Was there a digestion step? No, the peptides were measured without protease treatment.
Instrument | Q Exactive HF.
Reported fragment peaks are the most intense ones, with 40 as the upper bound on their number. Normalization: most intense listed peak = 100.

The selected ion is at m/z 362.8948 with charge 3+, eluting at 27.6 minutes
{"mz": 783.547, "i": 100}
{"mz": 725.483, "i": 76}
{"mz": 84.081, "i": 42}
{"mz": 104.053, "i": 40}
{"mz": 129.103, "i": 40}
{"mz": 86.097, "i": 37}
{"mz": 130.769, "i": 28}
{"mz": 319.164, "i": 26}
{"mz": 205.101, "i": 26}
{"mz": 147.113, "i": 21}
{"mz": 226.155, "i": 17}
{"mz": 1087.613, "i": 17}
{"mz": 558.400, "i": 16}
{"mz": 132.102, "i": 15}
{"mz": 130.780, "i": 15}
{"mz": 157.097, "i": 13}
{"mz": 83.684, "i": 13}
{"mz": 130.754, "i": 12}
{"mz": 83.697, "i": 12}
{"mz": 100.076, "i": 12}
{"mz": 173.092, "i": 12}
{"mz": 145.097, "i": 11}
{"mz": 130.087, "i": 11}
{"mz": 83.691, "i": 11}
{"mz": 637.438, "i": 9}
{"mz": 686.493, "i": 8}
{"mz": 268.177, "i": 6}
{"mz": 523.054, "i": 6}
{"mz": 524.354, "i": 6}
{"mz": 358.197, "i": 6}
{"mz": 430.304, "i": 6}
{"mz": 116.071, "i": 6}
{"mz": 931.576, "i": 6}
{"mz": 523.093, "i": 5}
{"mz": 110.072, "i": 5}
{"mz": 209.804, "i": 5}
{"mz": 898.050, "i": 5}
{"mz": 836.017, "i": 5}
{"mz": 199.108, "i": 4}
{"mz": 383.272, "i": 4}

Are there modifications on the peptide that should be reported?
No modification to report.

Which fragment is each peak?
84.081 -> immonium K-NH3 | 86.097 -> immonium L/I | 104.053 -> immonium M | 129.103 -> y1-H2O | 130.087 -> y1-NH3 | 145.097 -> a2 | 147.113 -> y1 | 173.092 -> b2 | 430.304 -> y4 | 524.354 -> int. PKKGI | 558.400 -> y5 | 637.438 -> int. PKKGIL | 686.493 -> y6 | 783.547 -> y7

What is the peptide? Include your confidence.
ATMPKKGILK (confidence 0.99)